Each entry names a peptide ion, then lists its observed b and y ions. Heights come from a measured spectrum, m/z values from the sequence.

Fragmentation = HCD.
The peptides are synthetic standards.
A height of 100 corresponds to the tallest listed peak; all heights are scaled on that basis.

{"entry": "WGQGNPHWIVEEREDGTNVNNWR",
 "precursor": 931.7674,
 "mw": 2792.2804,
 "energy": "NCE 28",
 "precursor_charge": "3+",
 "mz_array": [175.119, 244.108, 372.167, 543.231, 680.821, 745.343, 777.343, 802.395, 809.864, 859.398, 859.905, 903.443, 915.940, 917.419, 960.465, 963.422, 1008.980, 1076.506, 1077.509, 1126.036, 1175.574, 1183.057, 1204.534, 1211.568, 1275.597, 1304.108, 1304.617, 1310.092],
 "intensity_array": [5, 3, 5, 10, 9, 24, 7, 3, 11, 22, 11, 4, 24, 14, 22, 8, 25, 4, 13, 100, 4, 11, 4, 29, 6, 10, 17, 3],
 "ann": ["y1", "b2", "b3", "b5", "y11^2", "y12^2", "b7", "y6", "y13^2", "y14^2", "b14^2", "y7", "y15^2", "b15^2", "y8", "b8", "y16^2", "b9", "y17^2", "y18^2", "b10", "y19^2", "y10", "y20^2", "y21^2", "y22^2", "b11", "b22^2"]}

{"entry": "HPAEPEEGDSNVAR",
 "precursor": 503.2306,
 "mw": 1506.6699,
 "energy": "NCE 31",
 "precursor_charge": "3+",
 "mz_array": [175.119, 235.119, 246.156, 266.629, 273.653, 306.156, 331.151, 345.224, 395.672, 435.199, 459.267, 532.251, 537.247, 546.299, 661.294, 718.348, 790.337, 847.390],
 "intensity_array": [18, 30, 31, 5, 3, 7, 7, 17, 6, 100, 24, 14, 6, 53, 58, 73, 10, 37],
 "ann": ["y1", "b2", "y2", "b5^2", "y5^2", "b3", "b6^2", "y3", "b7^2", "b4", "y4", "b5", "y10^2", "y5", "b6", "y7", "b7", "y8"]}

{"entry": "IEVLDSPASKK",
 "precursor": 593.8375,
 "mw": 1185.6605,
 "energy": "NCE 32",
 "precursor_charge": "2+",
 "mz_array": [147.113, 243.134, 275.208, 309.184, 342.202, 362.240, 366.698, 423.240, 433.277, 455.286, 472.774, 530.330, 537.295, 570.313, 617.362, 657.345, 732.389, 825.435, 845.473, 944.541, 1073.584],
 "intensity_array": [3, 100, 4, 1, 28, 5, 1, 6, 1, 1, 19, 16, 12, 2, 30, 1, 48, 1, 53, 61, 14],
 "ann": ["y1", "b2", "y2", "y6^2", "b3", "y3", "y7^2", "y8^2", "y4", "b4", "y9^2", "y5", "y10^2", "b5", "y6", "b6", "y7", "b8", "y8", "y9", "y10"]}

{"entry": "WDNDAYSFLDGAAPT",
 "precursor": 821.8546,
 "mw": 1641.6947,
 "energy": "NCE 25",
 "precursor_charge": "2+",
 "mz_array": [120.066, 217.118, 288.155, 302.114, 531.241, 602.221, 644.325, 765.284, 791.393, 852.316, 878.425, 999.384, 1041.489, 1112.468, 1227.495, 1284.517, 1355.554, 1426.591],
 "intensity_array": [1, 100, 12, 1, 2, 2, 5, 4, 2, 1, 2, 2, 1, 2, 2, 2, 4, 10],
 "ann": ["y1", "y2", "y3", "b2", "y6", "b5", "y7", "b6", "y8", "b7", "y9", "b8", "y10", "b9", "b10", "b11", "b12", "b13"]}

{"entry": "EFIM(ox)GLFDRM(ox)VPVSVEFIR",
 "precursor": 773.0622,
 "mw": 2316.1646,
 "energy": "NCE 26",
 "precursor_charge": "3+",
 "mz_array": [175.119, 277.118, 390.202, 473.771, 537.238, 564.314, 594.259, 636.791, 674.874, 686.325, 732.387, 750.414, 805.922, 849.483, 862.464, 890.974, 946.536, 964.492, 1021.034, 1045.604, 1371.644],
 "intensity_array": [9, 24, 8, 43, 6, 6, 2, 18, 9, 13, 15, 29, 26, 9, 8, 58, 100, 48, 16, 3, 9],
 "ann": ["y1", "b2", "b3", "y8^2", "b4", "y4", "b5", "b10^2", "y11^2", "b11^2", "y12^2", "y6", "y13^2", "y7", "y14^2", "y15^2", "y8", "y16^2", "y17^2", "y9", "b11"]}

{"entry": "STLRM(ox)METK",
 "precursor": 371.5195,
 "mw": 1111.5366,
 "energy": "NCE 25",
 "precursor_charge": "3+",
 "mz_array": [147.113, 189.087, 229.640, 248.160, 377.203, 406.194, 458.272, 462.736, 483.723, 513.260, 655.279],
 "intensity_array": [21, 14, 2, 26, 2, 15, 1, 100, 1, 37, 3],
 "ann": ["y1", "b2", "b4^2", "y2", "y3", "y6^2", "b4", "y7^2", "b8^2", "y8^2", "y5"]}

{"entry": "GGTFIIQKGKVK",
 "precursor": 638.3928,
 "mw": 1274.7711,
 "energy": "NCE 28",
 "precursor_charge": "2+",
 "mz_array": [147.113, 216.098, 246.181, 363.166, 374.276, 431.298, 457.313, 476.250, 530.847, 559.393, 565.340, 581.371, 589.334, 687.451, 800.535, 902.509, 913.619, 1030.604, 1060.688, 1129.673],
 "intensity_array": [29, 21, 23, 32, 5, 21, 16, 37, 32, 19, 24, 24, 11, 41, 100, 8, 58, 21, 15, 22],
 "ann": ["y1", "b3", "y2", "b4", "y3", "y4", "y8^2", "b5", "y9^2", "y5", "b11^2", "y10^2", "b6", "y6", "y7", "b9", "y8", "b10", "y9", "b11"]}